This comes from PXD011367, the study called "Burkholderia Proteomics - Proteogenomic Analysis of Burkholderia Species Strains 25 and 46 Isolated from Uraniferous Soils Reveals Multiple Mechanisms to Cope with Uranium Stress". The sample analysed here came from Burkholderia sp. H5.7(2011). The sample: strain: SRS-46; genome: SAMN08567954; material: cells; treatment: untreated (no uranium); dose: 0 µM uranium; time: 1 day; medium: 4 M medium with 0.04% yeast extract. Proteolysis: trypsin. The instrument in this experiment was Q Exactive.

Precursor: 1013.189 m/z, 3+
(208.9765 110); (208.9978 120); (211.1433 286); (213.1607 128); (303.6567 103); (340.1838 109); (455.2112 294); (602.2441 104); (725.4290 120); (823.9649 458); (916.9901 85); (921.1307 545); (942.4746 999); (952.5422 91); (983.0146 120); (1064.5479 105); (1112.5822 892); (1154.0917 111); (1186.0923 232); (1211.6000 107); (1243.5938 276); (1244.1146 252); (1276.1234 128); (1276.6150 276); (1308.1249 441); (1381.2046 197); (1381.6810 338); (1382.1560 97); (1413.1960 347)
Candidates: {"IVPIEDM[+15.9949]PYMADGRPADVVLNPLGVPSR": 0.85}
Mods: oxidation on M7
Elemental formula: C134H217N35O41S2
Bond coverage: 10 of 27
Precursor neutral mass: 3036.545 Da
Stretches of unproven order: I1-V2, P3-I4, P8-M10, G13-V19, L20-N21, P22-R28
Explained peaks: 211.1433 (int(PI)); 213.1607 (b(2)); 340.1838 (int(PIE)); 455.2112 (int(PIED)); 602.2441 (int(PIEDM[+15.9949])); 725.4290 (y(7)); 823.9649 (y(16)(2+)); 916.9901 (y(18)(2+)); 952.5422 (y(9)); 1112.5822 (y(21)(2+)); 1154.0917 (y(22)-CH4SO(2+)); 1186.0923 (y(22)(2+)); 1211.6000 (y(23)-CH4SO(2+)); 1243.5938 (y(23)(2+)); 1276.1234 (y(24)-CH4SO(2+)); 1276.6150 (b(11)); 1308.1249 (y(24)(2+)); 1381.2046 (y(26)-CH4SO(2+)); 1413.1960 (y(26)(2+))